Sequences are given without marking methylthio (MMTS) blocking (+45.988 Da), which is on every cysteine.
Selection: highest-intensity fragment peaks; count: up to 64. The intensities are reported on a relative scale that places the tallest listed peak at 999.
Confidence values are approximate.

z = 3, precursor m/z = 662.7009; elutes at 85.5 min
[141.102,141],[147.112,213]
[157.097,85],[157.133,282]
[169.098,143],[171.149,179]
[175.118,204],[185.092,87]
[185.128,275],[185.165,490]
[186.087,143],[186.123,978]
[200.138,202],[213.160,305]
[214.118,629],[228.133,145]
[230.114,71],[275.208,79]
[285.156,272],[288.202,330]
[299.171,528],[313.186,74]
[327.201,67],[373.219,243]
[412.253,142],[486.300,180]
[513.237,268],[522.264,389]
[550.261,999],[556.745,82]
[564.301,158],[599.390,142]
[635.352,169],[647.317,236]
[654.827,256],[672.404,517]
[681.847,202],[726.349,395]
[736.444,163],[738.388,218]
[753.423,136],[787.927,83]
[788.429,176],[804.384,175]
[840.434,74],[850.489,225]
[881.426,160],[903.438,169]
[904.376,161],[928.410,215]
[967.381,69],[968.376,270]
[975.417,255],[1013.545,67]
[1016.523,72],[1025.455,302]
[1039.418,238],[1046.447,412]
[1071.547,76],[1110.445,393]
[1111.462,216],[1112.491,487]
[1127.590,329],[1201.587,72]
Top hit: LANLVIGPHFHDPSNVKK
Match confidence: 99%
Monoisotopic mass: 1985.0847 Da
Error: -1.9 ppm
Bonds covered: 9 of 17
Source protein: tRNA acetyltransferase TAN1 (TAN1, P53072)
Location: 178-195
Residues the ladder does not order: L1-A2, G7-H9, F10-D12, P13-V16
Peak labels:
[141.102,141] "unknown",[147.112,213] "y(1)"
[157.097,85] "unknown",[157.133,282] "a(2)"
[169.098,143] "unknown",[171.149,179] "unknown"
[175.118,204] "unknown",[185.092,87] "unknown"
[185.128,275] "b(2)",[185.165,490] "unknown"
[186.087,143] "unknown",[186.123,978] "unknown"
[200.138,202] "unknown",[213.160,305] "unknown"
[214.118,629] "unknown",[228.133,145] "unknown"
[230.114,71] "unknown",[275.208,79] "y(2)"
[285.156,272] "unknown",[288.202,330] "unknown"
[299.171,528] "b(3)",[313.186,74] "unknown"
[327.201,67] "unknown",[373.219,243] "unknown"
[412.253,142] "b(4)",[486.300,180] "unknown"
[513.237,268] "unknown",[522.264,389] "unknown"
[550.261,999] "unknown",[556.745,82] "unknown"
[564.301,158] "unknown",[599.390,142] "unknown"
[635.352,169] "unknown",[647.317,236] "unknown"
[654.827,256] "unknown",[672.404,517] "y(6)"
[681.847,202] "y(12)(2+)",[726.349,395] "unknown"
[736.444,163] "unknown",[738.388,218] "y(13)(2+)"
[753.423,136] "unknown",[787.927,83] "y(14)(2+)"
[788.429,176] "unknown",[804.384,175] "unknown"
[840.434,74] "unknown",[850.489,225] "unknown"
[881.426,160] "unknown",[903.438,169] "unknown"
[904.376,161] "unknown",[928.410,215] "unknown"
[967.381,69] "unknown",[968.376,270] "unknown"
[975.417,255] "unknown",[1013.545,67] "unknown"
[1016.523,72] "unknown",[1025.455,302] "unknown"
[1039.418,238] "unknown",[1046.447,412] "unknown"
[1071.547,76] "y(9)",[1110.445,393] "unknown"
[1111.462,216] "unknown",[1112.491,487] "unknown"
[1127.590,329] "unknown",[1201.587,72] "unknown"

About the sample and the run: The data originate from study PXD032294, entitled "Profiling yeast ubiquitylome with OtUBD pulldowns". Organism of origin: Saccharomyces cerevisiae. Sample conditions: material: whole cell lysate, affinity pulldown eluate; medium: YPD; time: mid-exponential phase. The peptides result from digestion with trypsin. Which instrument? Q Exactive.